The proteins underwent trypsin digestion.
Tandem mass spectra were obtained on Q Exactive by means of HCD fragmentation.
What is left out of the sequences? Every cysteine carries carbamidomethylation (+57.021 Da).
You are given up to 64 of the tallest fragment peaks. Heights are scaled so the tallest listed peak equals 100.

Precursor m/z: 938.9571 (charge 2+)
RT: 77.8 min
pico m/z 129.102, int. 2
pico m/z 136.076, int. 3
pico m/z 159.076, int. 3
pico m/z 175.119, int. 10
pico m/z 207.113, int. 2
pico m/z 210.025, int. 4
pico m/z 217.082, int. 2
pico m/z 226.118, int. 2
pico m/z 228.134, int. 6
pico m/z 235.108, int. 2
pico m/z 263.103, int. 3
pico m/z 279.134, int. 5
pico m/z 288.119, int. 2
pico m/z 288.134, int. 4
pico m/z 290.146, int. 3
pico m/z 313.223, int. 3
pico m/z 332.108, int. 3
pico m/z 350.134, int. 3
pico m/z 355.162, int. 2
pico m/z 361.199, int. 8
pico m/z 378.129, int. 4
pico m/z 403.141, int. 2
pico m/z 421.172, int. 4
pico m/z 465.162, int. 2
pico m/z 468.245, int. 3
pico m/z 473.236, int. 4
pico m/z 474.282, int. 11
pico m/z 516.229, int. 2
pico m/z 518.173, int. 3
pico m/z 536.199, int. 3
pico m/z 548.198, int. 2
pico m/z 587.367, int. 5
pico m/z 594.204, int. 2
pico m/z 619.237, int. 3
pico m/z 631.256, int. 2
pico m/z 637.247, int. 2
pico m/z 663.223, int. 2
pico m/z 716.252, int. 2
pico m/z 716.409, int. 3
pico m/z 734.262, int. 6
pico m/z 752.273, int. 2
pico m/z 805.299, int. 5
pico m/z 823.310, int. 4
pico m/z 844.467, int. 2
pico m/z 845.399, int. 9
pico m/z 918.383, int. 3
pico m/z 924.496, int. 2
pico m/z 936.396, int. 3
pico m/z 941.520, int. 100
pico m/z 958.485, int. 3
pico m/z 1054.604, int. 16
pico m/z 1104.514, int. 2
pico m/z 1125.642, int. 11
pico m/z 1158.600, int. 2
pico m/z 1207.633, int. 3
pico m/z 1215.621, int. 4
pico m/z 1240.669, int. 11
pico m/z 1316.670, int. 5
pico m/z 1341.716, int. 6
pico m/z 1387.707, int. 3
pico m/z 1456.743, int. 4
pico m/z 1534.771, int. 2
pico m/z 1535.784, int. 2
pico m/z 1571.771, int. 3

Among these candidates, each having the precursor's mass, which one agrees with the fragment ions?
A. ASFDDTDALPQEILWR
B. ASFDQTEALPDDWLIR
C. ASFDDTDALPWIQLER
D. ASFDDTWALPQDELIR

A, peptide ASFDDTDALPQEILWR. Series b and y, matched ions: 20 for A, 6 for B, 16 for C and 12 for D.

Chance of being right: 99%
Identified fragments: 159.076 is b2; 175.119 is y1; 207.113 is int(SF-28); 217.082 is int(DT); 226.118 is int(PQ); 235.108 is int(SF); 263.103 is int(FD); 288.119 is int(TDA); 288.134 is b3-18; 332.108 is int(DDT); 350.134 is int(SFD); 355.162 is int(PQE); 361.199 is y2; 378.129 is int(FDD); 421.172 is b4; 465.162 is int(SFDD); 468.245 is int(LPQE); 474.282 is y3; 536.199 is b5; 587.367 is y4; 619.237 is b6-18; 637.247 is b6; 716.409 is y5; 734.262 is b7-18; 752.273 is b7; 805.299 is b8-18; 823.310 is b8; 844.467 is y6; 918.383 is b9-18; 924.496 is y7-17; 936.396 is b9; 941.520 is y7; 1054.604 is y8; 1125.642 is y9; 1240.669 is y10; 1341.716 is y11; 1456.743 is y12; 1571.771 is y13